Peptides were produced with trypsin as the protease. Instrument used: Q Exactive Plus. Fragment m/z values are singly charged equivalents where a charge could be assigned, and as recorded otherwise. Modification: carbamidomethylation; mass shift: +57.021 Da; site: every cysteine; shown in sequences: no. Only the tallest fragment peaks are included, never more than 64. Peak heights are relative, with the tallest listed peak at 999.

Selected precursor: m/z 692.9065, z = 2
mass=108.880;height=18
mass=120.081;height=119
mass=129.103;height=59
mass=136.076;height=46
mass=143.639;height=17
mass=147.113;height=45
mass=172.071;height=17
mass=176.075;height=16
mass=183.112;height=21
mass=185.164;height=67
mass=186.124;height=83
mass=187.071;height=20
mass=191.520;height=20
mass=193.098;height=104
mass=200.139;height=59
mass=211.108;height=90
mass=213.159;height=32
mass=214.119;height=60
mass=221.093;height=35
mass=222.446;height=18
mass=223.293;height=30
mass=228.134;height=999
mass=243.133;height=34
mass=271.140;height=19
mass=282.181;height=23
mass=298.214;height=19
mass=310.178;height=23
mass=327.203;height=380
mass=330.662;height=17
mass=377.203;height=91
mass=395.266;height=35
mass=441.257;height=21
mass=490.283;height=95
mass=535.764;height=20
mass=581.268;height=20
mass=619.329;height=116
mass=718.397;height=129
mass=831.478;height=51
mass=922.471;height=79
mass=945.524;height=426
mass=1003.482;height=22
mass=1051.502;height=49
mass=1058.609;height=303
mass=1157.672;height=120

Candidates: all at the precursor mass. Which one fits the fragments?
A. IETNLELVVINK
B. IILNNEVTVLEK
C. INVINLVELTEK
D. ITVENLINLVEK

C

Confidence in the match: very high, 99%
Fragment ions: y(1)+ (147.113), y(3)+ (377.203), y(4)+ (490.283), y(5)+ (619.329), y(6)+ (718.397), y(7)+ (831.478), y(8)+ (945.524), y(9)+ (1058.609), y(10)+ (1157.672), b(2)+ (228.134), b(3)+ (327.203), y(1)-H2O+ (129.103), b(2)-NH3+ (211.108), b(3)-NH3+ (310.178), a(2)+ (200.139), VI-CO internal (185.164), NV-CO internal (186.124), VI internal (213.159), NV internal (214.119), EL internal (243.133)